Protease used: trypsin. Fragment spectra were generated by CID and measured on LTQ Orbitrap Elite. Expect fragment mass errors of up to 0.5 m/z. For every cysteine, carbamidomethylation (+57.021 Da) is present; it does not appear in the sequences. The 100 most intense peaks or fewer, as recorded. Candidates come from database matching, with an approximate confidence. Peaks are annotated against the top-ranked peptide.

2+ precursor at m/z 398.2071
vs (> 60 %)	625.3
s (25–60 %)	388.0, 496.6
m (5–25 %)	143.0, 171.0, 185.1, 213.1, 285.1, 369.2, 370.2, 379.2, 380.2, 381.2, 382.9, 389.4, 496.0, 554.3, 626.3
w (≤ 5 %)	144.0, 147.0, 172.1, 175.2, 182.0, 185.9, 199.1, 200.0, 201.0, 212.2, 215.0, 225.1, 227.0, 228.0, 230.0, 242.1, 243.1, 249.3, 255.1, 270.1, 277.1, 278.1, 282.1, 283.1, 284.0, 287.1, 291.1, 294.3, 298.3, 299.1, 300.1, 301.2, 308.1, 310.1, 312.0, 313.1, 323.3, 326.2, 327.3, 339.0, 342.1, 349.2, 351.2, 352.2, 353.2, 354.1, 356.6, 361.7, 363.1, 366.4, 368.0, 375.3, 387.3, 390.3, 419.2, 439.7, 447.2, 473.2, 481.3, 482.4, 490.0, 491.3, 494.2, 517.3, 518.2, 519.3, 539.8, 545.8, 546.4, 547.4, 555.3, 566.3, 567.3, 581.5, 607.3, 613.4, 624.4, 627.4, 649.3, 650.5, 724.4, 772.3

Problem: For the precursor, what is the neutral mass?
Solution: Using (m/z − 1.00728) × 2, the mass is 794.400 Da.

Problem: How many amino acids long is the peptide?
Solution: Number of residues: 7.

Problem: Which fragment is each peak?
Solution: 147.0 = y1 +K, 278.1 = y2 +M, 349.2 = y3 +A, 496.6 = y4 +F, 625.3 = y5 +E, 171.0 = b2 +AV, 300.1 = b3 +E, 518.2 = b5 +FA, 649.3 = b6 +M, 143.0 = a2, 389.4 = prec-H2O(2+), 519.3 = b5 isotope, 626.3 = y5 isotope

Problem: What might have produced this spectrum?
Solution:
1. AVEFAMK	99%

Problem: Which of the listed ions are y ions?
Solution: y1, y2, y3, y4 and y5.

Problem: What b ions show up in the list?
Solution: b2, b3, b5 and b6.